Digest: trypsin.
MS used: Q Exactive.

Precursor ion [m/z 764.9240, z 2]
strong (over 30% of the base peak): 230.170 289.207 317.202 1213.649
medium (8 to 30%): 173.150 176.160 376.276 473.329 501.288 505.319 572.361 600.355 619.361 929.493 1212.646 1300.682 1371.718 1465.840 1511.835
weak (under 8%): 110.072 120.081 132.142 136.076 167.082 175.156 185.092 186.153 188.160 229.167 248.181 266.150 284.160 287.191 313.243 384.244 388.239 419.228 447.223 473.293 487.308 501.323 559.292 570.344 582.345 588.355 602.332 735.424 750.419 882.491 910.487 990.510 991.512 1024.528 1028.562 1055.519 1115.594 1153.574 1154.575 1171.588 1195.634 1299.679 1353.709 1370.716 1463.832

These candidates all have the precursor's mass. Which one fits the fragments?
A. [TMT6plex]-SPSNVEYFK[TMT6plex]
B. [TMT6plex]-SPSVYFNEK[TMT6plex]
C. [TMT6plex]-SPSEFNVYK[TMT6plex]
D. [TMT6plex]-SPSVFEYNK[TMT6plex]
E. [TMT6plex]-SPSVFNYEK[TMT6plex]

[TMT6plex]-SPSVYFNEK[TMT6plex], choice B. b and y ions that find a matching peak: 7 for A, 13 for B, 8 for C, 9 for D and 11 for E.

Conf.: 99%
Annotated peaks: 376.28 y1, 505.32 y2, 619.36 y3, 929.49 y5, 1028.56 y6, 1115.59 y7, 1212.65 y8, 317.20 b1, 501.29 b3, 600.36 b4, 910.49 b6, 1024.53 b7, 1153.57 b8, 487.31 y2-H2O, 602.33 y3-NH3, 582.35 b4-H2O, 289.21 a1, 473.29 a3, 572.36 a4, 882.49 a6, 167.08 internal PS-H2O, 185.09 internal PS, 266.15 internal PSV-H2O, 284.16 internal PSV, 447.22 internal PSVY, 120.08 imm. F, 136.08 imm. Y, 230.17 cleaved tag